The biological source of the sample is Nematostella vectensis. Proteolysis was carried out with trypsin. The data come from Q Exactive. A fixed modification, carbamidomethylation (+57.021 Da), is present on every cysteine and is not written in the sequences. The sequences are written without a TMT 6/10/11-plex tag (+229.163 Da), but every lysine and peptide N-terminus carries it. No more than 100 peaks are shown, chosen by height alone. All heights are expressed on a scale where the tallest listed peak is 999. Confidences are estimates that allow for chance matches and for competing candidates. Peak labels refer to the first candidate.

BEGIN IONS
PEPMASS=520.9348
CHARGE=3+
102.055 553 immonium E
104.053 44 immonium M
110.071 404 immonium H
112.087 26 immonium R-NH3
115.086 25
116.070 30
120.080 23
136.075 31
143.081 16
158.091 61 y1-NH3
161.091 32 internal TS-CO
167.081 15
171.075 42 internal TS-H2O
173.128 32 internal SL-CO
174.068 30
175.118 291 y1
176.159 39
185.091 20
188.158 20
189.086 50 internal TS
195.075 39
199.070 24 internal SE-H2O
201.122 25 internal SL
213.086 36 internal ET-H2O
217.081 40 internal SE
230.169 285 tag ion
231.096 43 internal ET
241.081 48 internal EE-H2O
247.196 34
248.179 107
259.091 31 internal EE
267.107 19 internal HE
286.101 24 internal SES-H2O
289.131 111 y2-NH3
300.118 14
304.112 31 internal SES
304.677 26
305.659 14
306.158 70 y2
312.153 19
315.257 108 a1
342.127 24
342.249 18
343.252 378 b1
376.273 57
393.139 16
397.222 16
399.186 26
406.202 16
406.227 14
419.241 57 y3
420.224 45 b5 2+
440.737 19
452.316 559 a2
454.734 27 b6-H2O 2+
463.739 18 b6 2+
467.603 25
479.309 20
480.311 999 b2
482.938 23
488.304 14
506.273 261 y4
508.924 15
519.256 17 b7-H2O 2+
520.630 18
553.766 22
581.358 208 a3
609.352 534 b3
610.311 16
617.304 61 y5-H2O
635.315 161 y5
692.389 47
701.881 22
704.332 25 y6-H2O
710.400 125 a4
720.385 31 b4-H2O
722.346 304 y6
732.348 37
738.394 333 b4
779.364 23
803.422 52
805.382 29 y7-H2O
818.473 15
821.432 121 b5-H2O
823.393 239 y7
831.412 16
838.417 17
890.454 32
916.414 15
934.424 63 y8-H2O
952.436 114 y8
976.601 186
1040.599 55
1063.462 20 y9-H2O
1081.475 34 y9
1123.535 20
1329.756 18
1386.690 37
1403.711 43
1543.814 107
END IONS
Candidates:
1. LHEETSESLMR | secure
Mods: only the fixed ones; Formula: C62[13C]4H110N17[15N]O23S; Theoretical neutral mass: 1559.7816 Da; Precursor error: +0.6 ppm; Bonds covered: 10 of 10; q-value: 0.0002; Protein match: Uncharacterized protein (NEMVEDRAFT_v1g57172, A7RV20); Observed mass: 1559.783 Da; Residues whose order the peaks leave open: none